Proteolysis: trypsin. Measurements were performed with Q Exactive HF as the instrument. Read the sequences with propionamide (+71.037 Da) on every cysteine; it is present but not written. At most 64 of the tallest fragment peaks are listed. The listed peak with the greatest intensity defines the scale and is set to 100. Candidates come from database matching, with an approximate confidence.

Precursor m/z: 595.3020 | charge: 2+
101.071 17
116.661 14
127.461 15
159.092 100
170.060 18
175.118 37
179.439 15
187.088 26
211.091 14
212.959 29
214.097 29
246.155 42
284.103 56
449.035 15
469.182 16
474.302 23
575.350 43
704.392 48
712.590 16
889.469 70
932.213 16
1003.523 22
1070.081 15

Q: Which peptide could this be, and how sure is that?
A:
- WNGQETSLVR: almost certain

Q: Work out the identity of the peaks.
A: {"y1": 175.118, "y4": 474.302, "y5": 575.350, "y6": 704.392, "y8": 889.469, "b2-NH3": 284.103, "b4-NH3": 469.182, "imm. Q": 101.071, "imm. W": 159.092}

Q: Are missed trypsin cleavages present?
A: Missed sites: 0.

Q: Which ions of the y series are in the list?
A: y1, y4, y5, y6 and y8.

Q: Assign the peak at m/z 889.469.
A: The ion y8 gives the peak at m/z 889.469; it corresponds to the last 8 residues (GQETSLVR), charge 1+.